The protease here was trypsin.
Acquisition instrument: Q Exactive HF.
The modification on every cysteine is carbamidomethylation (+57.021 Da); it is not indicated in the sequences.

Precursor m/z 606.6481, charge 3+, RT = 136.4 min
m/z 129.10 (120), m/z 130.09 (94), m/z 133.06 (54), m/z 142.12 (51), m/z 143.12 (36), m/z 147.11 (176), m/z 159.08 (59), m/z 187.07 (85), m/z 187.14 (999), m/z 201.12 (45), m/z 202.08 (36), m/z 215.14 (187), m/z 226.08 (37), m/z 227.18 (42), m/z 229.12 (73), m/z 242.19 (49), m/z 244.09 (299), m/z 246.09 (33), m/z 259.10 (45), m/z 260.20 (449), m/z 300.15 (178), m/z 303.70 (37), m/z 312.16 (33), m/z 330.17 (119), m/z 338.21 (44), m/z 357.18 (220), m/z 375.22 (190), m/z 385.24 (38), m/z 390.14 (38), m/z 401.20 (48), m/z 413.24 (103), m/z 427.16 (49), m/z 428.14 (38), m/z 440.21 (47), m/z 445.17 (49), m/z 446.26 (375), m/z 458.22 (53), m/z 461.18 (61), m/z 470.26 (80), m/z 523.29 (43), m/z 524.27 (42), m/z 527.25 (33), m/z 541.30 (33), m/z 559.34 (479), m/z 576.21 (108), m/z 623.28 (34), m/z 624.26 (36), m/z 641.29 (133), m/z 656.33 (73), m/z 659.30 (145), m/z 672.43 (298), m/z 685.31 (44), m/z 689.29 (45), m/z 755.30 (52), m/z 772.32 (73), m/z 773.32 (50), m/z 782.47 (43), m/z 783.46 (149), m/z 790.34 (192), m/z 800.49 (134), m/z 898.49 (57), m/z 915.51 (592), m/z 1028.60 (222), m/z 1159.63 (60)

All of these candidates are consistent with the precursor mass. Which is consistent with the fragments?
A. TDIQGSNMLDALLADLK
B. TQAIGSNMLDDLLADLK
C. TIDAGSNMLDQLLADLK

C, that is, TIDAGSNMLDQLLADLK. b and y ions matched in the spectrum: 8 for A, 6 for B and 16 for C.

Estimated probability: 99%
Annotated peaks:
y1-18 129.10
y1-17 130.09
y1 147.11
int. DA-28 159.08
int. DA 187.07
a2 187.14
int. ID-28 201.12
int. SN 202.08
b2 215.14
int. LL 227.18
int. ID 229.12
y2-18 242.19
int. DQ 244.09
int. NM 246.09
int. GSN 259.10
y2 260.20
int. IDA 300.15
b3-18 312.16
b3 330.17
int. LDQ 357.18
y3 375.22
int. GSNM 390.14
b4 401.20
int. LLAD 413.24
b5-18 440.21
y4 446.26
b5 458.22
int. LDQL 470.26
b6-18 527.25
y5 559.34
b7-18 641.29
b7 659.30
y6 672.43
b8-18 772.32
b8-17 773.32
y7-18 782.47
y7-17 783.46
b8 790.34
y7 800.49
y8-17 898.49
y8 915.51
y9 1028.60
y10 1159.63